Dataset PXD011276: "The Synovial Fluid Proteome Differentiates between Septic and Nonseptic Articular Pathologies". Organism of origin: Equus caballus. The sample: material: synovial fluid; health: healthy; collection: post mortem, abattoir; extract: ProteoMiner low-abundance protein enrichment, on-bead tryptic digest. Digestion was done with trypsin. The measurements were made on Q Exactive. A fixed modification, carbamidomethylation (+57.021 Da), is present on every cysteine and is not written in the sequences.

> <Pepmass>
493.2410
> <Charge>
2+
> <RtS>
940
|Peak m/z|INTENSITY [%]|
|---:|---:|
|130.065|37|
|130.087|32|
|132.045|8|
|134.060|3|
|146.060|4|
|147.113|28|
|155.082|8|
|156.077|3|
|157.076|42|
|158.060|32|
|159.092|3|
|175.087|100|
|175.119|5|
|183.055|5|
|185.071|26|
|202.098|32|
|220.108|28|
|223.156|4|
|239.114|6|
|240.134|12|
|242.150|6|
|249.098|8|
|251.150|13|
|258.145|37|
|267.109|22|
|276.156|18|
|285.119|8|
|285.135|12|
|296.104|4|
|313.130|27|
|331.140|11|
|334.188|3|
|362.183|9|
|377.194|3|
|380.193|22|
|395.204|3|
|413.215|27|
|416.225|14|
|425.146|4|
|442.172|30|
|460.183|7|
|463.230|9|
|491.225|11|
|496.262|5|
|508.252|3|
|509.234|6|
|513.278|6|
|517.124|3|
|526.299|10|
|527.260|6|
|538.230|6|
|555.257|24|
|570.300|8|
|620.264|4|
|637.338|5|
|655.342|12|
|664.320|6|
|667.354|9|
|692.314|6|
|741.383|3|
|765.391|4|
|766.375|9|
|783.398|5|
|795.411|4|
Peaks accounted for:
147.113: y1
276.156: y2
413.215: y3
526.299: y4
655.342: y5
783.398: y6
331.140: b2
460.183: b3
130.087: y1-NH3
258.145: y2-H2O
395.204: y3-H2O
765.391: y6-H2O
766.375: y6-NH3
313.130: b2-H2O
442.172: b3-H2O
555.257: b4-H2O
692.314: b5-H2O
175.087: a1
223.156: internal LH-CO
239.114: internal HE-CO
249.098: internal HE-H2O
251.150: internal LH
267.109: internal HE
362.183: internal ELH-H2O
380.193: internal ELH
508.252: internal QELH
509.234: internal ELHE
159.092: W immonium
Plausible peptides:
* W[Oxidation]QELHEK (confidence 90%)
PTMs: oxidation on W1 | Monoisotopic mass: 984.4665 Da | Precursor error: +1.0 ppm | Share of listed intensity explained: 56% | Backbone bonds with an ion: 6 of 6 | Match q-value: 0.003 | Protein match: Apolipoprotein A-I (APOA1, A0A9L0RR06) | Order taken from the database: none